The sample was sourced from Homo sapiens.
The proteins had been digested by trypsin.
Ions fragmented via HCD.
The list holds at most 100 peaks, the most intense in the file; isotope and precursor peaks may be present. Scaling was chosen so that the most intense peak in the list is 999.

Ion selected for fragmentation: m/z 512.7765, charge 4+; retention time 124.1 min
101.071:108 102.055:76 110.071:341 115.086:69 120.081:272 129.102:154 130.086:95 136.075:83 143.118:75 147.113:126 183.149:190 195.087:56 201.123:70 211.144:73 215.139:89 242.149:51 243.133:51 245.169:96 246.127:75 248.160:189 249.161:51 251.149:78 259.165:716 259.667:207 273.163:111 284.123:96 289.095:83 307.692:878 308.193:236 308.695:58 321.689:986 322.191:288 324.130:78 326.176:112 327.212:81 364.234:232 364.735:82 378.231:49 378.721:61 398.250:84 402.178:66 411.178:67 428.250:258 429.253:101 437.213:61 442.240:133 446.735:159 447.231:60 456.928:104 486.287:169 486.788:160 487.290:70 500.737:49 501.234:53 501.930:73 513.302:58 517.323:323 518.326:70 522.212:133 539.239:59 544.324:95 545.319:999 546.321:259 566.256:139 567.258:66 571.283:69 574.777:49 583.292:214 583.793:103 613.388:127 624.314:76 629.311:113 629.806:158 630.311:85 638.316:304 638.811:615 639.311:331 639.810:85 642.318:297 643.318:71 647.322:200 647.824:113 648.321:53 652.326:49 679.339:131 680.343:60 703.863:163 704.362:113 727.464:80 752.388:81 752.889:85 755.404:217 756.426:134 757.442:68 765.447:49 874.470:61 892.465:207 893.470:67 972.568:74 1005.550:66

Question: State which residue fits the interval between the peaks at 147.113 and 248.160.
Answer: Gap 101.047: threonine (T), residue mass 101.048.

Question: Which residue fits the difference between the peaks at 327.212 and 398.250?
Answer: The observed gap, 71.038, agrees with the residue mass of alanine (A), 71.037.

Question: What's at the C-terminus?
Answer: That is lysine (K).

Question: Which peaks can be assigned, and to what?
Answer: 101.071 immonium Q, 102.055 immonium E, 110.071 immonium H, 120.081 immonium F, 129.102 y1-H2O, 130.086 y1-NH3, 143.118 a2, 147.113 y1, 183.149 PL-CO internal, 195.087 GH internal, 211.144 PL internal, 242.149 LQ internal, 248.160 y2, 249.161 y2+i, 251.149 IH internal, 273.163 b5^2, 289.095 QC[Carbamidomethyl] internal, 321.689 b6^2, 322.191 b6^2+i, 324.130 EGH internal, 327.212 b3, 364.234 IHI internal, 378.231 b7^2, 398.250 b4, 402.178 LQC[Carbamidomethyl] internal, 411.178 C[Carbamidomethyl]IH internal, 442.240 y4, 446.735 y8^2, 501.930 y13^3, 517.323 a5, 518.326 a5+i, 539.239 QC[Carbamidomethyl]IH internal, 545.319 b5, 546.321 b5+i, 571.283 y5, 574.777 y10-NH3^2, 583.292 y10^2, 583.793 y10^2+i, 624.314 y6-H2O, 638.316 y11-H2O^2, 638.811 y11-NH3^2, 639.311 y11-NH3^2+i, 639.810 y11-NH3^2+2i, 642.318 y6, 643.318 y6+i, 647.322 y11^2, 647.824 y11^2+i, 648.321 y11^2+2i, 703.863 y12^2, 704.362 y12^2+i, 752.388 y13^2, 752.889 y13^2+i, 755.404 y7, 892.465 y8, 893.470 y8+i, 1005.550 y9

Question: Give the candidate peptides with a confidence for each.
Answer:
1. GIRAFPLQC[Carbamidomethyl]IHIAEGHTK (0.99)
Further peaks fit a co-eluting peptide: LEGHELPADLPPHLVPPSK (4+), giving 243.133 b2, 428.250 y4, 437.213 b4, 566.256 b5, 679.339 b6